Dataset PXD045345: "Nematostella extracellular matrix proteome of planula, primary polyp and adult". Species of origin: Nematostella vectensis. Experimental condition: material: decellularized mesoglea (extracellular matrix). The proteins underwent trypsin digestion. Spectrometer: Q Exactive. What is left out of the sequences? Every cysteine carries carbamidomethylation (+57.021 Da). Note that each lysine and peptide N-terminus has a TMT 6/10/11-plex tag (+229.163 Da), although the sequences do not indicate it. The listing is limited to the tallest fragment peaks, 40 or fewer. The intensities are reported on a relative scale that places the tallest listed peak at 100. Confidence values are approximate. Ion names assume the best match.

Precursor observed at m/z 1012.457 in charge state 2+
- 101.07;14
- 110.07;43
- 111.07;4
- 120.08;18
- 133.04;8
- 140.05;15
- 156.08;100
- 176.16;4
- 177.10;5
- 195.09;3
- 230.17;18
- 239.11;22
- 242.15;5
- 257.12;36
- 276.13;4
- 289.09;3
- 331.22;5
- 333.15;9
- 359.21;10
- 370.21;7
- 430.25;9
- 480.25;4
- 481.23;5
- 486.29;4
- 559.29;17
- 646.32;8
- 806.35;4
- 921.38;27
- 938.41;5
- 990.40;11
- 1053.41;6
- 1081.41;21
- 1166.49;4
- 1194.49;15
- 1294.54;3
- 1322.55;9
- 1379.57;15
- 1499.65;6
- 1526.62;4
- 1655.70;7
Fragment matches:
156.08 → y1 +H
257.12 → y2 +T
370.21 → y3 +L
359.21 → b1 +E
430.25 → b2 +A
559.29 → b3 +E
646.32 → b4 +S
806.35 → b5 +C
921.38 → b6 +D
1081.41 → b7 +C
1194.49 → b8 +I
1322.55 → b9 +Q
1379.57 → b10 +G
239.11 → y2-H2O
480.25 → y4-H2O
481.23 → y4-NH3
331.22 → a1
1053.41 → a7
1166.49 → a8
242.15 → int. IQ
276.13 → int. FQ
333.15 → int. QGF
101.07 → Imm-Q
110.07 → Imm-H
120.08 → Imm-F
133.04 → Imm-C(cam)
230.17 → cleaved tag
Putative peptide: EAESCDCIQGFQLTH 0.50; alternatively EAESCDCLQGFQLTH 0.50
Leucine and isoleucine cannot be told apart here.
Precursor neutral mass: 2022.899 Da